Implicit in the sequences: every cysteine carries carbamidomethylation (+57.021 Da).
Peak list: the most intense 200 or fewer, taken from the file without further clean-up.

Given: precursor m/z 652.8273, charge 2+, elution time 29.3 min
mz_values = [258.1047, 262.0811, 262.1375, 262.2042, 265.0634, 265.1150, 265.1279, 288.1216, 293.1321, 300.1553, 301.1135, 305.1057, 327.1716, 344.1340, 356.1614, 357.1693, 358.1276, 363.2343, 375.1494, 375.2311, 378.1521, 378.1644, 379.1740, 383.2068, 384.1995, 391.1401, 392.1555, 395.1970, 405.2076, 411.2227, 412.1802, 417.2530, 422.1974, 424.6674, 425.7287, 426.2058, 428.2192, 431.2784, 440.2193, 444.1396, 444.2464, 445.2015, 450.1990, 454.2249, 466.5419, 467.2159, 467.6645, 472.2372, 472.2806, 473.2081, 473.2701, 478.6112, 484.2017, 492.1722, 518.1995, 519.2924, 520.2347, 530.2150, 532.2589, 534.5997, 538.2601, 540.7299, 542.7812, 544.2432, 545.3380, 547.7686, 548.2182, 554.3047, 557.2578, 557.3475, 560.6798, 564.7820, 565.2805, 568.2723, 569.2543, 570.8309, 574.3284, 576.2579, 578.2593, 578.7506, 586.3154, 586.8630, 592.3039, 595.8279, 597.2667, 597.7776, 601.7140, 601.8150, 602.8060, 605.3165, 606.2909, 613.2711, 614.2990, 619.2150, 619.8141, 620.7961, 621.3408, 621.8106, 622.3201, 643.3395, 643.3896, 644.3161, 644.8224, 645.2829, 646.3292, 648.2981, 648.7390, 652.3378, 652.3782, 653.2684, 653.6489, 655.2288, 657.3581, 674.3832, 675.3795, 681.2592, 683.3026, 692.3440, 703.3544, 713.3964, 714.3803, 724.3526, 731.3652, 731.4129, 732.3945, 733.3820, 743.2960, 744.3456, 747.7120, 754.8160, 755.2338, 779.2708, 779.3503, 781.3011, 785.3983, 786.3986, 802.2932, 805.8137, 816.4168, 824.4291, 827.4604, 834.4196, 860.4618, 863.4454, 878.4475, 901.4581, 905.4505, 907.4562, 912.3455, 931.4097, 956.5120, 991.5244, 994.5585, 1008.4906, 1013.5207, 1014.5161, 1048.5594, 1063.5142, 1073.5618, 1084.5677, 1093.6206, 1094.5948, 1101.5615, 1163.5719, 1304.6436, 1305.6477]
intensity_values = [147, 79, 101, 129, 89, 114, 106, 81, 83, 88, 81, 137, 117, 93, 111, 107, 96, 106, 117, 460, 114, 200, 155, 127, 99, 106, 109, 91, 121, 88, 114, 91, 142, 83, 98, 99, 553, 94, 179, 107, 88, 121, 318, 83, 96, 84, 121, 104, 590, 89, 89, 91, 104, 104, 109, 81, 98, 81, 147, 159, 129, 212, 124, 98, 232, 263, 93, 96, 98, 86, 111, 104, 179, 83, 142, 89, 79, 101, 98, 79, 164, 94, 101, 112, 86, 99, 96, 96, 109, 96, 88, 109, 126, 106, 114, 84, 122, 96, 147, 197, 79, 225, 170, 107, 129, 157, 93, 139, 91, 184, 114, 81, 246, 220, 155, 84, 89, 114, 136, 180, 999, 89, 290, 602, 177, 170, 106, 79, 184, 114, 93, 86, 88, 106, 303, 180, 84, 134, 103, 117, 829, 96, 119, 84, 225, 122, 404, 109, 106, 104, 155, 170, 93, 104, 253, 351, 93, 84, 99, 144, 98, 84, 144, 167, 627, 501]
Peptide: GYAGELGANPIDK
Probability: 99%
Modifications: none
Molecular formula: C57H89N15O20
Calculated mass: 1303.6408 Da
Error: -0.6 ppm
Share of listed intensity explained: 23%
Cleavages seen: 10 of 12
Source protein: Protein-methionine-sulfoxide reductase heme-binding subunit MsrQ (msrQ, Q9A4T3)
Residues: 37-49
Protein's organism: Caulobacter vibrioides
Measured neutral mass: 1303.640 Da
Fragment assignments: 714.3803 is y7 | 827.4604 is y8 | 1304.6436 is precursor | 472.2806 is y4 | 1305.6477 is precursor iso1 | 375.2311 is y3 | 1013.5207 is y10 | 657.3581 is y6 | 644.3161 is precursor-NH3++ | 644.8224 is precursor-NH3++ iso1 | 586.3154 is y5 | 648.2981 is b7 | 956.5120 is y9 | 1084.5677 is y11 | 542.7812 is y11++ | 262.1375 is y2 | 300.1553 is internal GEL

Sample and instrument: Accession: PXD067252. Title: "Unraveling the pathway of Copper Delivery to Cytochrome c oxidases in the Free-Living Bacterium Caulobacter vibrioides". Sampled organism(s): Caulobacter vibrioides NA1000. Recorded for this sample: strain: NA1000; material: whole cells. The proteins had been digested by trypsin. The mass spectrometer was timsTOF Pro.